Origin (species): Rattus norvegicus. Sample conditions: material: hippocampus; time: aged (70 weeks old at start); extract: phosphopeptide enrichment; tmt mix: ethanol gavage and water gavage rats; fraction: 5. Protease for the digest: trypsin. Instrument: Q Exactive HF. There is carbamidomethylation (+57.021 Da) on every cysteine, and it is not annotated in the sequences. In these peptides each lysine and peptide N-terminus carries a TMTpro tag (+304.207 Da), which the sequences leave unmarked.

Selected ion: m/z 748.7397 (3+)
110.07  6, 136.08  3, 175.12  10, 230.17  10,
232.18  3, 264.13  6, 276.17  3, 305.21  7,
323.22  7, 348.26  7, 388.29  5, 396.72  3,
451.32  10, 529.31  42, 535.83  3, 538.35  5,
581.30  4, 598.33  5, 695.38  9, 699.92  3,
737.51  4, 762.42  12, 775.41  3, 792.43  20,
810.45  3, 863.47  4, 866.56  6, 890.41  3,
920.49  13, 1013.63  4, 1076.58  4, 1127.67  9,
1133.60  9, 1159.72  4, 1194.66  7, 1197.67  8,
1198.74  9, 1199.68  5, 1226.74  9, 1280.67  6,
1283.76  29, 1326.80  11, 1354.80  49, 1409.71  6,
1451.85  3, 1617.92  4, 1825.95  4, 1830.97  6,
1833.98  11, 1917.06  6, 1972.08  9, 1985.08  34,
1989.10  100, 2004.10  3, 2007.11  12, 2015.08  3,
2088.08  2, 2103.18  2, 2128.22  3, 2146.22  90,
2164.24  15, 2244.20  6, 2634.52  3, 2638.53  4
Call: KEFGGVGAPPS(ph)PGVTR
Confidence: 0.99
Runners-up: n/a
Elemental formula: C85[13C]14H161N22[15N]4O30P
Theoretical neutral mass: 2243.1961 Da
Explained intensity: 41%
From protein: Synaptojanin-1 (Synj1, Q62910)
Residues: 1137-1152
Annotation: y1 at 175.12; y2 at 276.17; y5 at 529.31; y8 at 890.41; b1 at 737.51; b2 at 866.56; b3 at 1013.63; b4²⁺ at 535.83; b5 at 1127.67; b6 at 1226.74; b7 at 1283.76; b8 at 1354.80; b9 at 1451.85; y6-H3PO4 at 598.33; y7-H3PO4 at 695.38; y8-H3PO4 at 792.43; y8-H3PO4²⁺ at 396.72; y9-H3PO4 at 863.47; y10-H3PO4 at 920.49; y12-H3PO4 at 1076.58; y13-H3PO4 at 1133.60; y14-H3PO4 at 1280.67; y15-H3PO4 at 1409.71; b11-H3PO4 at 1617.92; a6 at 1198.74; a8 at 1326.80; prec at 2244.20; whole tag at 305.21